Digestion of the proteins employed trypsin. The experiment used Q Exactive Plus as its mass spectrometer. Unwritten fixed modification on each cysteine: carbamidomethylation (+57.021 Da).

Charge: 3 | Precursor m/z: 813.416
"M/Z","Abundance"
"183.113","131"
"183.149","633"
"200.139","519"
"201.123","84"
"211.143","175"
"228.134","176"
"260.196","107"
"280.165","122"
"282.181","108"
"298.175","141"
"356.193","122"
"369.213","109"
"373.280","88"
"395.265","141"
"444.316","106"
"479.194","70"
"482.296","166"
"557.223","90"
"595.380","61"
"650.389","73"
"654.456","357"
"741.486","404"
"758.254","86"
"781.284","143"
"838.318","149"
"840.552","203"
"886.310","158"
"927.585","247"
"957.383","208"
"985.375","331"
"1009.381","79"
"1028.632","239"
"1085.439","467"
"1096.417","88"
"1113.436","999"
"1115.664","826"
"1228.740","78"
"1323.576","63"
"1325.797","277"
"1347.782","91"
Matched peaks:
260.196 → y2
373.280 → y3
444.316 → y4
654.456 → y6
741.486 → y7
840.552 → y8
927.585 → y9
1028.632 → y10
1115.664 → y11
1228.740 → y12
1325.797 → y13
228.134 → b2
356.193 → b3
781.284 → b6
985.375 → b8
1113.436 → b9
1323.576 → b11
1096.417 → b9-NH3
200.139 → a2
957.383 → a8
1085.439 → a9
183.113 → IS-H2O internal
183.149 → PI-CO internal
201.123 → IS internal
211.143 → PI internal
280.165 → PIS-H2O internal
282.181 → PLA internal
298.175 → PIS internal
369.213 → SPLA internal
395.265 → PLAL internal
Putative IDs:
1) NLQQCDGFQPISTSVSPLALIK and a sodium ion in place of a proton (+21.982 Da), position not fixed by the fragments | 0.90
Measured neutral mass: 2437.226 Da